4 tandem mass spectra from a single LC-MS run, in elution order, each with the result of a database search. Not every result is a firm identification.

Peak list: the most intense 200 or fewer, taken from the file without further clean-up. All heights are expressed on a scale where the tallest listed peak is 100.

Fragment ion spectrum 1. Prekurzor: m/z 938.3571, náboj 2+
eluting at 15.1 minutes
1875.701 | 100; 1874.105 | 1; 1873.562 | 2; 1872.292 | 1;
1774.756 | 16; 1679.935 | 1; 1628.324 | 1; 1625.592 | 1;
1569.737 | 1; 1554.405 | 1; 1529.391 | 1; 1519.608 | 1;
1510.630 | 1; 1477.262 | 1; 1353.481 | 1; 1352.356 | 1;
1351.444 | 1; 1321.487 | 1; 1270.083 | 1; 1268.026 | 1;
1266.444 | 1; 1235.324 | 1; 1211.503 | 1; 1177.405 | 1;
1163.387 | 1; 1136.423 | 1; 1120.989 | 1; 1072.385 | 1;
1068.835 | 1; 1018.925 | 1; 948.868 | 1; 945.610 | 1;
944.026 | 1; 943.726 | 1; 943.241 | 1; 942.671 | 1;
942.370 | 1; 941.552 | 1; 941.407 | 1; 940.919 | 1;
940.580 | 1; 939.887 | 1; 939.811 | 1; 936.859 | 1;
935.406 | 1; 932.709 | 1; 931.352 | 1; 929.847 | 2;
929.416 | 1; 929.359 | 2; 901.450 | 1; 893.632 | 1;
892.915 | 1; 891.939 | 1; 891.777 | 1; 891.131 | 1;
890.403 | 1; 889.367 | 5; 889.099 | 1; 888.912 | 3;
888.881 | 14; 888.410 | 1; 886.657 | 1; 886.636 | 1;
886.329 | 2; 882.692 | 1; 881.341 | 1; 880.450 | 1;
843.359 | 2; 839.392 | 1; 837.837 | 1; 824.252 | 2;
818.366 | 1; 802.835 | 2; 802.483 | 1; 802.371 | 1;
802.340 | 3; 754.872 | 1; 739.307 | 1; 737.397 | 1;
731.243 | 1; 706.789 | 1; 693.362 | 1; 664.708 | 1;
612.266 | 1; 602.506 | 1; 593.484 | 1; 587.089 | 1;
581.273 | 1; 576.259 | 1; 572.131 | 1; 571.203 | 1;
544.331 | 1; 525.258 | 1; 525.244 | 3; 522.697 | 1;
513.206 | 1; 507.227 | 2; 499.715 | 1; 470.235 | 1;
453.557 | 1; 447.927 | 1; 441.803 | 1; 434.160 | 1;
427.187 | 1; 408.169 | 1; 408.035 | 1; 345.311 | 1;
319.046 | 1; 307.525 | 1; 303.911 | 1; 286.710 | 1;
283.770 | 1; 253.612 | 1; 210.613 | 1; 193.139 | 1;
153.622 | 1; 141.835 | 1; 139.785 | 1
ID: GGHSSVSTESESSSFHS(ph)S [low, 40%]; else GGHSSVSTESESSSFHSS(ph) [very low, 30%]; else GGHSSVSTESESSS(ph)FHSS [very low, 5%]; else GGHSSVSTESESS(ph)SFHSS [very low, 5%]
The peaks do not settle the modification site.
Fragment annotation, assuming the first: b5-H2O 408.17, b6-H2O 507.23, b6 525.24, y6 731.24, b16++ 802.34, b16++ 13C 802.84, y16++ 881.34, precursor-H3PO4++ 889.37, precursor-H2O++ 929.36, precursor-NH3++ 929.85, y10 1163.39, precursor 1875.70

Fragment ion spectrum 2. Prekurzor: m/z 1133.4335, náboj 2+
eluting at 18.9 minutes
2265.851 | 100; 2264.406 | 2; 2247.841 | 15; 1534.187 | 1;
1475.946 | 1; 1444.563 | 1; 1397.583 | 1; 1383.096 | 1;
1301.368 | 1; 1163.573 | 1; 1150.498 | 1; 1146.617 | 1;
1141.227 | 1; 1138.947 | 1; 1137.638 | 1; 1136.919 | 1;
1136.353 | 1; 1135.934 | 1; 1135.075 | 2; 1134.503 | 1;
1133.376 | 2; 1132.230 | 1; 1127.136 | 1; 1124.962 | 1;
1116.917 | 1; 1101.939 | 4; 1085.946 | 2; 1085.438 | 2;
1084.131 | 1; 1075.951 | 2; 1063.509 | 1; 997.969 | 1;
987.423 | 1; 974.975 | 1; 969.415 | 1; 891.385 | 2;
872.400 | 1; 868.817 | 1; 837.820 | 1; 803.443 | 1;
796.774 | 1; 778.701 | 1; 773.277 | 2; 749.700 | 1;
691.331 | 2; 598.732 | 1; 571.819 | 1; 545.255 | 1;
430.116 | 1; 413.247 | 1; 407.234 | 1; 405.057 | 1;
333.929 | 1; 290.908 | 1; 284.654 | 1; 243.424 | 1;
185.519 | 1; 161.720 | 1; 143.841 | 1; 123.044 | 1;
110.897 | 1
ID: EKQEEEVDYES(ph)EEEEER [low, 45%]; else EKQEEEVDY(ph)ESEEEEER [very low, 15%]
The peaks do not settle the modification site.
Fragment annotation, assuming the first: b7 872.40, b8-H2O 969.42, b8 987.42, b9 1150.50, precursor 2265.85

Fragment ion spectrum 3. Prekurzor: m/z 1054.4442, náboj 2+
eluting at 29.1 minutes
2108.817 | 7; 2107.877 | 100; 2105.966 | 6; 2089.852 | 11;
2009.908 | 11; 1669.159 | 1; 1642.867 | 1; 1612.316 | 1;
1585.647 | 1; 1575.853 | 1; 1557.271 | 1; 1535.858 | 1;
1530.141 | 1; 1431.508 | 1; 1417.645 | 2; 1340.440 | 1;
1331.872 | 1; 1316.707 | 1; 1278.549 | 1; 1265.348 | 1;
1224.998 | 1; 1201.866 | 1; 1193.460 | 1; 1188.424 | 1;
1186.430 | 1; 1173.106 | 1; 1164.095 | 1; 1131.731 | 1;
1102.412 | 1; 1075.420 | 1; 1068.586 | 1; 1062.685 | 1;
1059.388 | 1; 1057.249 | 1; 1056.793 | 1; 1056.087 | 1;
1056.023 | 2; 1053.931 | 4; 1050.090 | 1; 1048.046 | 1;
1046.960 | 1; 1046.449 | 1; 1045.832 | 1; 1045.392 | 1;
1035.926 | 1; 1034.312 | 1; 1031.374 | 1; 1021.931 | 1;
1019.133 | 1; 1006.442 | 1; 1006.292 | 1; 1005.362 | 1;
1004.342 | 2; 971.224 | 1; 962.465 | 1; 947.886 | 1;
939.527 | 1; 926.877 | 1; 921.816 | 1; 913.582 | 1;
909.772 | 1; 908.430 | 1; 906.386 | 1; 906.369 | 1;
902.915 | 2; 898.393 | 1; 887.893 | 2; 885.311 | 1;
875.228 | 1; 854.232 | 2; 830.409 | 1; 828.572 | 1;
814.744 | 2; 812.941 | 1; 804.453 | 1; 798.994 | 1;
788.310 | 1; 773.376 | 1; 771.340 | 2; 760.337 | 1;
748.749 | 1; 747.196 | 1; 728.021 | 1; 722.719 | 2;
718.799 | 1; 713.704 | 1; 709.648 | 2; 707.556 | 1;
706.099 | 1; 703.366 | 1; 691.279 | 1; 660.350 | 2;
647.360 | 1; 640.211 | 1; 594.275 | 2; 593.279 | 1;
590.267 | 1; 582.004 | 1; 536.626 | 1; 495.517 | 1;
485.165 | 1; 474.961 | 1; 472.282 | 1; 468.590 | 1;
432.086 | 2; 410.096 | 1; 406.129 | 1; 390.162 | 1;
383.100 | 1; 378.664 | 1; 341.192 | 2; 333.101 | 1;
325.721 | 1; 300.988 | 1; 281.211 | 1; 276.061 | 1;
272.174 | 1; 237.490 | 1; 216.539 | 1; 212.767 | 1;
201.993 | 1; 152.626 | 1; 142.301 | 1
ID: EHSGLS(ph)PQDDTNSGMSIPR [moderate, 70%]; else EHS(ph)GLSPQDDTNSGMSIPR [very low, 20%]
The peaks do not settle the modification site.
Fragment annotation, assuming the first: y2 272.17, y4 472.28, b6-H3PO4 593.28, y6 660.35, b7 788.31, y9 962.47, b9 1031.37, y13 1417.65, b13-NH3 1431.51, precursor 2107.88

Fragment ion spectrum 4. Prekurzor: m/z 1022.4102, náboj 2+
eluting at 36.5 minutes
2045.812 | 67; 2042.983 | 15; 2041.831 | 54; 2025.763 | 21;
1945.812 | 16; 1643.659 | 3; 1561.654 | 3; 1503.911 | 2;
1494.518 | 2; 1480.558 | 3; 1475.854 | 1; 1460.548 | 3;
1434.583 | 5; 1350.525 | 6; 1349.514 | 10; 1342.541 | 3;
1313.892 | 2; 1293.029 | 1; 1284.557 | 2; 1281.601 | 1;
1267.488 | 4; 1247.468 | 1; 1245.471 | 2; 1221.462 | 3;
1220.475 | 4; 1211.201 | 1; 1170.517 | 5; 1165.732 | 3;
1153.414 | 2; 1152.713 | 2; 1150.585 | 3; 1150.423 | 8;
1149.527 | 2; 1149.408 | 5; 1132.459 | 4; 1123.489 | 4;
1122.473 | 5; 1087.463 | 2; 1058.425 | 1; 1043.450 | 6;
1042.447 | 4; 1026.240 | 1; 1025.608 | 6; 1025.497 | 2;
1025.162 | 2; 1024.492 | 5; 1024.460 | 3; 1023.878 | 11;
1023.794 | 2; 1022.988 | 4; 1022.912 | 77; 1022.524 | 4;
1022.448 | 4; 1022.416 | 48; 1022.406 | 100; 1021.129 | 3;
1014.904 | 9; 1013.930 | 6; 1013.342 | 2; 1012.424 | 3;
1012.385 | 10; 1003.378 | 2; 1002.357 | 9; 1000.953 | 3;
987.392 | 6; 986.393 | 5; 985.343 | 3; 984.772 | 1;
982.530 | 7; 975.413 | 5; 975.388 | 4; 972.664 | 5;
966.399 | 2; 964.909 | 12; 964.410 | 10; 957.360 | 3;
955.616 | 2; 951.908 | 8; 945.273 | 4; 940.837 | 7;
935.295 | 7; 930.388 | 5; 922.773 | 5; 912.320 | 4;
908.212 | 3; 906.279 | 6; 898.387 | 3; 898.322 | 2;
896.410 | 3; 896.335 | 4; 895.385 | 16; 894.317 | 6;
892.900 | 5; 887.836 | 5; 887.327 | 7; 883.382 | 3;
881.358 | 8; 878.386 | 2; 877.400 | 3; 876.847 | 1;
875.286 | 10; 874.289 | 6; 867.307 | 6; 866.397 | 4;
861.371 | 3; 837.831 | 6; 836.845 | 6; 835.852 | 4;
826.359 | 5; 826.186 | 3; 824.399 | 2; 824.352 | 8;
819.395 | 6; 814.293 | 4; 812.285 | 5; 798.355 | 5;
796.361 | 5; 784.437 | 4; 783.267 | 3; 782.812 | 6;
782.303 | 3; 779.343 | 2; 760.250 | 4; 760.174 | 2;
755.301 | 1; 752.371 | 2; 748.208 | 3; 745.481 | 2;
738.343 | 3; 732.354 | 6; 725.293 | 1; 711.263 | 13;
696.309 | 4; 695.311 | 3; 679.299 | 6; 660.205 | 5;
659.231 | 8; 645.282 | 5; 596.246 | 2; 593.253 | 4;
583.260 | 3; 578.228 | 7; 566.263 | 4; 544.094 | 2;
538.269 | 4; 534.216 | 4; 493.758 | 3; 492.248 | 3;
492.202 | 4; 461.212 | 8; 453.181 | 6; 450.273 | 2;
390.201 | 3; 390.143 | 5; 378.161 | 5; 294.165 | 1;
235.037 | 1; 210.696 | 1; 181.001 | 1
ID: ALSMYEEAFQNTS(ph)DSDR [low, 60%]; else ALSMYEEAFQNT(ph)SDSDR [very low, 20%]; else ALSMYEEAFQNTSDS(ph)DR [very low, 15%]
The peaks do not settle the modification site.
Fragment annotation, assuming the first: y4 492.20, a5 538.27, b5 566.26, b6 695.31, y6 760.25, y13-H2O++ 812.29, b7 824.35, y14-H3PO4++ 837.83, y7 874.29, y15-H3PO4++ 881.36, b8 895.39, y8-NH3 985.34, y8 1002.36, precursor++ 1022.41, b9-H2O 1024.46, b9 1042.45, y10-H3PO4 1122.47, y9 1149.41, b10 1170.52, y10 1220.48, b11 1284.56, y11 1349.51, y11 13C 1350.53, y12-H2O 1460.55

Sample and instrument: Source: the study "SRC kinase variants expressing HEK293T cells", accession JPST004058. The sample is from Homo sapiens. HEK293T cells expressing GFP-fused SRC kinase domain variants were compared with GFP-only control cells. Phosphopeptides were enriched and analysed by phosphoproteomics to study the effects of the variants. Sample conditions: strain: HEK293T; material: cell lysate; extract: TiO2 phosphopeptide enrichment. Peptides were produced with trypsin as the protease.